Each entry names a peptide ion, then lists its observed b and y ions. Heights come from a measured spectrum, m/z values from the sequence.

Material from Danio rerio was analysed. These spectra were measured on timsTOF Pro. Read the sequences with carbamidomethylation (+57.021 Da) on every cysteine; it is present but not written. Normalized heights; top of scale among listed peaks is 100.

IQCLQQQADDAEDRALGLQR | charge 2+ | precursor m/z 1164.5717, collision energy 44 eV
402.181	23	b3
473.283	85	y4
515.265	28	b4
657.404	62	y6
771.382	38	b6
813.505	51	y7
899.440	100	b7
1085.504	47	b9
1128.612	19	y10
1200.531	43	b10
1243.639	83	y11

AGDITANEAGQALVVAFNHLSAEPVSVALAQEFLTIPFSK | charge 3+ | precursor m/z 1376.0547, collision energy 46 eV
244.093	43	b3
357.177	10	b4
381.213	19	y3
458.225	11	b5
478.266	100	y4
529.262	19	b6
591.350	28	y5
643.305	30	b7
692.398	29	y6
772.347	8	b8
782.443	10	y14(2+)
805.482	4	y7
843.384	22	b9
900.406	17	b10
924.019	4	y17(2+)
952.550	13	y8
988.541	6	y18(2+)
997.010	10	b20(2+)
1028.464	18	b11
1081.593	4	y9
1099.501	11	b12
1140.566	22	b23(2+)
1209.651	18	y10
1212.585	10	b13
1238.627	19	b25(2+)
1249.668	17	y23(2+)
1280.688	5	y11
1311.654	6	b14
1323.202	18	y24(2+)
1358.721	15	y25(2+)
1408.255	11	y26(2+)
1423.738	16	b29(2+)
1457.789	18	y27(2+)
1459.256	22	b30(2+)
1464.810	30	y13
1514.331	9	y28(2+)
1677.908	18	y32(2+)

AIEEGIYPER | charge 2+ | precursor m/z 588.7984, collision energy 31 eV
185.128	38	b2
304.162	42	y2
314.171	89	b3
401.214	65	y3
443.214	59	b4
500.235	18	b5
564.278	91	y4
613.319	59	b6
677.362	17	y5
734.383	79	y6
863.426	100	y7
992.468	65	y8

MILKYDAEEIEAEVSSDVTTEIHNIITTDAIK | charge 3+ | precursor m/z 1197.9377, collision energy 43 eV
331.234	49	y3
486.311	83	b4
563.317	67	y10(2+)
648.356	52	y6
649.374	14	b5
734.904	32	y13(2+)
764.401	39	b6
834.962	68	y15(2+)
835.438	13	b7
874.524	100	y8
962.448	19	b17(2+)
979.508	14	y18(2+)
988.567	17	y9
1125.626	14	y10
1206.608	13	b10
1634.798	29	b14

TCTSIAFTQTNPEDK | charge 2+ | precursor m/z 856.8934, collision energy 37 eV
262.086	65	b2
262.140	41	y2
363.133	80	b3
391.182	29	y3
450.165	45	b4
488.235	100	y4
563.249	23	b5
602.278	54	y5
634.286	63	b6
703.326	17	y6
781.355	13	b7
831.384	10	y7
882.403	6	b8
932.432	17	y8
1010.461	36	b9
1079.500	5	y9
1111.509	5	b10
1150.537	28	y10
1225.552	14	b11
1263.622	6	y11
1350.654	6	y12

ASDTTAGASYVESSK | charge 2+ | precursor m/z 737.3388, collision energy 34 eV
274.103	22	b3
321.177	58	y3
375.151	100	b4
450.219	36	y4
476.199	72	b5
547.236	28	b6
549.288	56	y5
604.257	9	b7
675.294	21	b8
712.351	24	y6
799.383	40	y7
870.420	42	y8
927.442	63	y9
998.479	53	y10
1024.458	34	b11
1099.527	60	y11
1200.574	23	y12
1315.601	16	y13

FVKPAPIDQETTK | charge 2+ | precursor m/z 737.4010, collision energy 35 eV
248.160	88	y2
375.239	62	b3
472.292	71	b4
478.251	62	y4
543.329	82	b5
606.309	26	y5
753.466	35	b7
931.473	26	y8
1002.510	68	y9
1099.563	100	y10
1125.594	38	b10
1226.642	26	b11

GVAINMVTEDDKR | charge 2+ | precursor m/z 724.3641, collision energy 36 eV
228.134	44	b3
303.214	100	y2
341.218	10	b4
418.241	23	y3
455.261	23	b5
533.268	8	y4
586.302	20	b6
662.310	4	y5
685.370	20	b7
763.358	26	y6
786.418	4	b8
862.427	13	y7
993.467	10	y8
1107.510	20	y9
1220.594	22	y10
1291.631	9	y11

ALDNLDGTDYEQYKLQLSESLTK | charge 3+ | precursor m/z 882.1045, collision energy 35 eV
300.155	47	b3
414.198	29	b4
509.793	45	y9(2+)
527.282	95	b5
573.840	43	y10(2+)
577.319	28	y5
642.309	29	b6
655.372	59	y11(2+)
664.351	74	y6
719.401	100	y12(2+)
777.435	12	y7
783.922	62	y13(2+)
800.378	32	b8
865.454	57	y14(2+)
870.410	36	b15(2+)
905.494	62	y8
922.967	55	y15(2+)
934.439	42	b16(2+)
973.491	71	y16(2+)
990.981	50	b17(2+)
1002.002	84	y17(2+)
1059.516	74	y18(2+)
1116.057	28	y19(2+)
1173.079	83	y20(2+)
1230.592	59	y21(2+)

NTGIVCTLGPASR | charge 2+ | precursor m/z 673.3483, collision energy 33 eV
216.098	57	b2
262.151	27	y2
273.119	33	b3
333.188	15	y3
386.203	52	b4
430.241	64	y4
485.272	17	b5
487.262	100	y5
600.346	30	y6
645.302	15	b6
701.394	39	y7
746.350	26	b7
859.434	13	b8
861.425	65	y8
960.493	70	y9
1073.577	35	y10
1130.599	19	y11

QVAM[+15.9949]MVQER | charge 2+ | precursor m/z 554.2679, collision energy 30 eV
228.134	39	b2
299.171	34	b3
432.220	48	y3
531.289	46	y4
662.329	25	y5
809.364	38	y6
880.402	100	y7

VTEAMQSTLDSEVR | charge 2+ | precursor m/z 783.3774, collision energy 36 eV
274.187	14	y2
330.166	27	b3
401.203	99	b4
403.230	47	y3
490.262	29	y4
605.289	56	y5
660.302	48	b6
718.373	35	y6
747.334	78	b7
819.421	100	y7
848.382	27	b8
906.453	56	y8
1034.511	35	y9
1165.552	14	y10
1236.589	25	y11

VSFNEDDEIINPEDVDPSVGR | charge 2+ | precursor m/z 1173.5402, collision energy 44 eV
232.140	44	y2
418.241	21	y4
448.219	66	b4
515.294	100	y5
577.262	42	b5
630.321	67	y6
692.289	43	b6
729.389	35	y7
807.316	51	b7
844.416	12	y8
936.358	36	b8
973.458	27	y9
1049.442	48	b9
1070.511	90	y10
1162.526	11	b10
1184.554	10	y11
1276.569	10	b11
1297.638	34	y12
1502.665	10	b13

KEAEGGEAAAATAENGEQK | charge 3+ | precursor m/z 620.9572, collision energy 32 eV
258.145	21	b2
275.171	24	y2
329.182	14	b3
351.159	27	b7(2+)
386.677	32	b8(2+)
404.214	17	y3
422.196	59	b9(2+)
438.707	12	y8(2+)
457.714	21	b10(2+)
458.225	24	b4
461.235	46	y4
493.233	27	b11(2+)
515.246	16	b5
543.757	14	b12(2+)
572.267	26	b6
575.278	64	y5
701.310	100	b7
702.323	49	y15(2+)
704.321	19	y6
729.329	12	b16(2+)
772.347	54	b8
775.358	51	y7
802.363	17	y17(2+)
843.384	77	b9
876.406	29	y8
914.421	15	b10
947.443	23	y9
985.458	4	b11
1018.480	5	y10
1086.506	4	b12
1089.517	11	y11
1157.543	5	b13